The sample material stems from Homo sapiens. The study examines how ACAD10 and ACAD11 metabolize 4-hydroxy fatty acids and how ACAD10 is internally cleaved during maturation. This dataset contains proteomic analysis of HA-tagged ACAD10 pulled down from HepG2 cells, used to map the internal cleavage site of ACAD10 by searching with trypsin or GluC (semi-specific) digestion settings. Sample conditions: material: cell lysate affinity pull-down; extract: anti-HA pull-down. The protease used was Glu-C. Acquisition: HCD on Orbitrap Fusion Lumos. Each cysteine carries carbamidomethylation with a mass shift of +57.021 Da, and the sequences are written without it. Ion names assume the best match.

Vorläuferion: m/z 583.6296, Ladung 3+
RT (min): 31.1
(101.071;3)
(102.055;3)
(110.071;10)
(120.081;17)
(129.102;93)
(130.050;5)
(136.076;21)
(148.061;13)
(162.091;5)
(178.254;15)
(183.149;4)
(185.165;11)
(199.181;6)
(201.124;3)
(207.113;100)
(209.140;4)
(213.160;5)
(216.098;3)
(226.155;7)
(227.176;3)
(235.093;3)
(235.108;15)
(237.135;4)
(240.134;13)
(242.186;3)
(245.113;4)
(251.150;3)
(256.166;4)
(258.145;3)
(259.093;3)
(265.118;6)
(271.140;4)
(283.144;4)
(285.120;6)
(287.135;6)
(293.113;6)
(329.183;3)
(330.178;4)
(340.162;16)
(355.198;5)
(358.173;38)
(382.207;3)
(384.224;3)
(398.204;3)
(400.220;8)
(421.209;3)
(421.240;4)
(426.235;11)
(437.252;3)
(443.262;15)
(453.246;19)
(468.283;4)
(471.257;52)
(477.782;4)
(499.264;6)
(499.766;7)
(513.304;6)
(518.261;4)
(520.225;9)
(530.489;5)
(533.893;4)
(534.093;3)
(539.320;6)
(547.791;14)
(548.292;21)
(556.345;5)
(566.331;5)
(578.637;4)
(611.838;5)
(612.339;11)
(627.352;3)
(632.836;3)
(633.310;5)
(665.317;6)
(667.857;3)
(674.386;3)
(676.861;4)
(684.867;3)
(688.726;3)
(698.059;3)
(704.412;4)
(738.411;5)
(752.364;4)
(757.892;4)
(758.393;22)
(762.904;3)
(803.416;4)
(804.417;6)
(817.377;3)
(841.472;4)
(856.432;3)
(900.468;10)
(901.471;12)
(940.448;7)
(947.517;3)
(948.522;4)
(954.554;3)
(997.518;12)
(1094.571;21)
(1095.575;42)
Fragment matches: 148.061 y(1), 520.225 y(4), 633.310 y(5), 803.416 y(7), 900.468 y(8), 997.518 y(9), 499.264 y(9)++, 1094.571 y(10), 547.791 y(10)++, 611.838 y(11)++, 757.892 y(13)++, 235.108 b(2), 752.364 b(6), 130.050 y(1)-H2O, 207.113 a(2), 355.198 internal EKP, 421.209 internal YEK, 518.261 internal YEKP, 102.055 immonium E, 120.081 immonium F, 136.076 immonium Y, 499.766 y(9)++ 13C
Potential peptides:
1) SFYEKPPPGLIKEDE [secure, 99%]
Mods: none | Theoretical neutral mass: 1747.8669 Da | Precursor error: +0.1 ppm | Matched intensity: 30% | Cleavages seen: 9 of 14 | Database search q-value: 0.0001 | Protein: Retinitis pigmentosa 9 protein (RP9, Q8TA86) | Residues: 50-64 | Species: Homo sapiens | Measured neutral mass: 1747.867 Da | Order not fixed by the main ion series: S1-F2, Y3-E4, G9-L10, K12-D14